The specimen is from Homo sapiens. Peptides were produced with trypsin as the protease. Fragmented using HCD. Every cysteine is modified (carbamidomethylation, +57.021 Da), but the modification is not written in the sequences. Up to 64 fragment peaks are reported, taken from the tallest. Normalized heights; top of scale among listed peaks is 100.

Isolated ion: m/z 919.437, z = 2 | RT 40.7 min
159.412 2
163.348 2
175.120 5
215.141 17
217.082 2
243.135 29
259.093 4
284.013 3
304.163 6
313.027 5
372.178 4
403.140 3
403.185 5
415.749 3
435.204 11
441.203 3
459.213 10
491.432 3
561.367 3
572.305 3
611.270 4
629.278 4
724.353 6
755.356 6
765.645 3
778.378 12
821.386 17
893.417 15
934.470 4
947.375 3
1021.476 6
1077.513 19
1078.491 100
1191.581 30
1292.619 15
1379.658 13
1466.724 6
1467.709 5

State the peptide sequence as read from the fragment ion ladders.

With m/z 919.437 and charge 2+, the precursor has a neutral mass of 1836.859 Da.

y fragments, read from the C-terminus, starting with one water and one proton (19.018):
y1 175.120: +156.102 = R
y2 304.163: +129.043 = E
y3 435.204: +131.041 = M
y 778.378: +343.174 = an open gap
y 893.417: +115.039 = D
y 1021.476: +128.059 = Q
y 1078.491: +57.015 = G
y 1191.581: +113.090 = L/I
y 1292.619: +101.038 = T
y 1379.658: +87.039 = S
End of the y ladder to MH+: 458.21 = an open gap

b series, N-terminal end first, starting from the mass of a proton (1.007):
b2 243.135: +242.128 = perhaps E + L/I, or K + N (order unknown)
b3 372.178: +129.043 = E
b4 459.213: +87.035 = S

That gives <242.128>ESSTLGQD<343.174>MER; these steps do not settle the rest. L = Leu or Ile.

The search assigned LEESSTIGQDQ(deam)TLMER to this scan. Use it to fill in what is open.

242.128 Da is LE, whose residues add up to 242.127.
343.174 Da is Q(deam)TL, whose residues add up to 343.174.
Peptide mass: 1836.841 Da (calculated).

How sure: firm, 99%
Peak labels: y1 at 175.120; a2 at 215.141; int ES at 217.082; b2 at 243.135; int EE at 259.093; y2 at 304.163; b3 at 372.178; y3 at 435.204; b4-18 at 441.203; b4 at 459.213; b6-18 at 629.278; y6 at 778.378; y7 at 893.417; y8 at 1021.476; y9 at 1078.491; y10 at 1191.581; y11 at 1292.619; y12 at 1379.658